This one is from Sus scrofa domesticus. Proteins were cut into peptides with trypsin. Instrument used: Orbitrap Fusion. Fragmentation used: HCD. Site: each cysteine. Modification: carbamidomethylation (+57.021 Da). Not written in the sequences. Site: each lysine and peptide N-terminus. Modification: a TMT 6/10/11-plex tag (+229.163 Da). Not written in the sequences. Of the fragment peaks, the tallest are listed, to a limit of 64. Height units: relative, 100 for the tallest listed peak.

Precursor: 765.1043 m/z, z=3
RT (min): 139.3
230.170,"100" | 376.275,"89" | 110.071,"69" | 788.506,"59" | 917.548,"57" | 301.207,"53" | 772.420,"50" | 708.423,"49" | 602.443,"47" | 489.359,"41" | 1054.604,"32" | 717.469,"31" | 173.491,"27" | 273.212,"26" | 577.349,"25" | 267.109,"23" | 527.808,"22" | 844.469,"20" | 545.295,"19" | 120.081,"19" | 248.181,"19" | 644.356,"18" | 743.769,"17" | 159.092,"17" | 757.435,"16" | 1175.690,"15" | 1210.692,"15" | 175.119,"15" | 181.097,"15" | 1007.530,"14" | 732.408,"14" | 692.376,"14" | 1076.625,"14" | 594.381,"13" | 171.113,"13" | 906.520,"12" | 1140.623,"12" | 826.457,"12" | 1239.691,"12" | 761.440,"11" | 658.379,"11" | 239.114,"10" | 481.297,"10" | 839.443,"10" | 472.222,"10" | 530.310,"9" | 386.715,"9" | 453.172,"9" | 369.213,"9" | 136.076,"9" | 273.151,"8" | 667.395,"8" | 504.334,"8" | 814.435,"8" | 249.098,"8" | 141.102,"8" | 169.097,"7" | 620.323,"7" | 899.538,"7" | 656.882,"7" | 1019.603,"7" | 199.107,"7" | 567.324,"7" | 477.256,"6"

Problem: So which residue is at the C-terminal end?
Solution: K (lysine).

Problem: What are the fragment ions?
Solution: y1+ at 376.275 | y2+ at 489.359 | y3+ at 602.443 | y4+ at 717.469 | y5+ at 788.506 | y6+ at 917.548 | y7+ at 1054.604 | y7++ at 527.808 | y9+ at 1210.692 | y12++ at 761.440 | b1+ at 301.207 | b3+ at 545.295 | b4+ at 658.379 | b5+ at 772.420 | b9+ at 1140.623 | b10+ at 1239.691 | y6-H2O+ at 899.538 | b3-CH4SO+ at 481.297 | b4-CH4SO+ at 594.381 | b5-CH4SO+ at 708.423 | b7-CH4SO+ at 906.520 | b8-CH4SO+ at 1019.603 | b9-CH4SO+ at 1076.625 | b10-CH4SO+ at 1175.690 | a1+ at 273.212 | precursor-CH4SO+++ at 743.769 | LG internal at 171.113 | PT-H2O internal at 181.097 | PT internal at 199.107 | HE-CO internal at 239.114 | HE-H2O internal at 249.098 | HE internal at 267.109 | PTLG internal at 369.213 | HEAD internal at 453.172 | PM(ox)LN internal at 472.222 | immonium H at 110.071 | cleaved tag at 230.170

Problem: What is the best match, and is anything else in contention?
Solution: APM(ox)LNPTLGVHEADLLK - 0.99
Probably co-isolated: NSVNLSWQQPAFDGGSK (3+, m/z 765.07): b3+ at 530.310 | y4+ at 577.349 | b4+ at 644.356 | y5+ at 692.376 | b5+ at 757.435 | y6+ at 839.443 | b6+ at 844.469 | y8+ at 1007.530